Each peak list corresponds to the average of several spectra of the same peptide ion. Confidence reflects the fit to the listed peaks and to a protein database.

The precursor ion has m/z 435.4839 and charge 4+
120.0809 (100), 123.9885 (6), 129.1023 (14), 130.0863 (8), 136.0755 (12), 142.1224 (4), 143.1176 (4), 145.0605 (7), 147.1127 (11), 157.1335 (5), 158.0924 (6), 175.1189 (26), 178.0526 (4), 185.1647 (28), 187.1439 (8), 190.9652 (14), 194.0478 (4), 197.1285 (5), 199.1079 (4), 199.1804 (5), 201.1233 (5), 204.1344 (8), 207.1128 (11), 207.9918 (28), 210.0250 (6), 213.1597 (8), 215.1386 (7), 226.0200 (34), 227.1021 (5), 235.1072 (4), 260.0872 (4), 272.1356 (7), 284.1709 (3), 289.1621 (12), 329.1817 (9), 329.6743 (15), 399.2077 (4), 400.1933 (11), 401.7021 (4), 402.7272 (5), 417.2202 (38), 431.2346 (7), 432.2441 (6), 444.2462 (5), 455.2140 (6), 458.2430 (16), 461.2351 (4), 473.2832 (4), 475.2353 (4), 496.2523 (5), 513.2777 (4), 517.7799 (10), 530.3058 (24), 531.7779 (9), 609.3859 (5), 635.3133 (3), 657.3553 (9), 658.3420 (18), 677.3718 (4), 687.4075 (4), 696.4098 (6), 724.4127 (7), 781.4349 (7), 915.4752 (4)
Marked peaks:
120.0809 imm. F
158.0924 y1-NH3
175.1189 y1
187.1439 a2
197.1285 b2-H2O
215.1386 b2
272.1356 y2-NH3
289.1621 y2
399.2077 y3-H2O
400.1933 y3-NH3
417.2202 y3
458.2430 b8²⁺
513.2777 y4-NH3
530.3058 y4
531.7779 b9²⁺
677.3718 y5
915.4752 b8
Plausible peptides:
- ITQLHHGQFFLQNR, probability 99%
Modifications: none
Chemical formula: C79H119N25O20
Calculated monoisotopic mass: 1737.9063 Da
Protein match: Sensor protein BasS (basS, P30844)
Order taken from the database: I1-T2, Q3-Q8

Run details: Derived from Escherichia coli. The data were collected using HCD fragmentation.